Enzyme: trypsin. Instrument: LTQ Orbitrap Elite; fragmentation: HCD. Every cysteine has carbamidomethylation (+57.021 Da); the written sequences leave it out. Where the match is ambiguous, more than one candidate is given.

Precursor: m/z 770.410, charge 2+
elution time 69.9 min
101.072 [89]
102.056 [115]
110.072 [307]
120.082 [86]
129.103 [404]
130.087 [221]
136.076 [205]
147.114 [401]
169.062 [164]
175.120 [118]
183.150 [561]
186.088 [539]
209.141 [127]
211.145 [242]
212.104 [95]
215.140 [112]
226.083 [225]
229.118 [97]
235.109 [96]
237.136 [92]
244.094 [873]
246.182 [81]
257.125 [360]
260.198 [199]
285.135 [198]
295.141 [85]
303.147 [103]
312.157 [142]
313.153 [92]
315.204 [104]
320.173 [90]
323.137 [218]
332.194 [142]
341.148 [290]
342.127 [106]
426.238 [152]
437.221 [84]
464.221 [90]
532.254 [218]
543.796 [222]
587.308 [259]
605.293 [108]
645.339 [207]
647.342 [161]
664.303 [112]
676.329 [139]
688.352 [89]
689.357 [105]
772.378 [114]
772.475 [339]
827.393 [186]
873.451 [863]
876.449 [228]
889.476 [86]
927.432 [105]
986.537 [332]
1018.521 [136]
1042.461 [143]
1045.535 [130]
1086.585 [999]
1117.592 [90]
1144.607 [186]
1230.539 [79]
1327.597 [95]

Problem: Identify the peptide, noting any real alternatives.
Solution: ENPLPLTQGSQDIK [near certain, 99%]

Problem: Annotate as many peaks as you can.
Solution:
101.072: Q immonium
102.056: a1
129.103: y1-H2O
130.087: y1-NH3
147.114: y1
226.083: b2-H2O
244.094: b2
260.198: y2
313.153: a3
323.137: b3-H2O
341.148: b3
543.796: y10²⁺
647.342: y6
876.449: y8
1086.585: y10

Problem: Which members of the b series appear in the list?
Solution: b2 and b3.